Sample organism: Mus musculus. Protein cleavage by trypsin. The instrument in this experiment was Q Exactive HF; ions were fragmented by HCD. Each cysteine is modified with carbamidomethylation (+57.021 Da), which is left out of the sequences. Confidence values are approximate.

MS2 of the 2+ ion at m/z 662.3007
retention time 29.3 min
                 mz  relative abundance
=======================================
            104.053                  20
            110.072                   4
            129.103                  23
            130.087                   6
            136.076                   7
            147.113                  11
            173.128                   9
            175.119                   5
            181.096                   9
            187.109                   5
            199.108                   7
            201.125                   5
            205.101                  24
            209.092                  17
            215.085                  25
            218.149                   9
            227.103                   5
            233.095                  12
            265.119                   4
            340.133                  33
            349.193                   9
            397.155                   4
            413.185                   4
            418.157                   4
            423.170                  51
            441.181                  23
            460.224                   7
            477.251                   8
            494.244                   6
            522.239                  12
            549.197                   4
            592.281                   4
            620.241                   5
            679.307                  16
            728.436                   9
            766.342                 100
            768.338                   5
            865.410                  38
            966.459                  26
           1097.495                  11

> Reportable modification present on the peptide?
The answer is no.

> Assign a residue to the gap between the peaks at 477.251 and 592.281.
Subtraction gives 115.030, which matches the residue mass of aspartate (D) (115.027).

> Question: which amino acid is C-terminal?
The residue is lysine (K).

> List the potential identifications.
EPMTVSSDQMAK
Confidence in the match: 99%

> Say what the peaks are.
ion	m/z
imm(M)	104.053
y1-H2O	129.103
y1-NH3	130.087
y1	147.113
int(VS)	187.109
a2	199.108
y2-NH3	201.125
int(MT-CO)	205.101
b2-H2O	209.092
int(MT-H2O)	215.085
y2	218.149
b2	227.103
int(MT)	233.095
b3-H2O	340.133
y3	349.193
int(SSDQ)	418.157
b4-H2O	441.181
y4-NH3	460.224
y4	477.251
y5	592.281
y6	679.307
y7	766.342
y8	865.410
y9	966.459
y10	1097.495

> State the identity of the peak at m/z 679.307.
At m/z 679.307: y6, corresponding to the last 6 residues (SDQMAK), charge 1+.

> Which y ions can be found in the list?
y1, y2, y3, y4, y5, y6, y7, y8, y9 and y10.

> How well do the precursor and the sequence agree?
With a calculated m/z of 662.2996, the error comes to +1.7 ppm.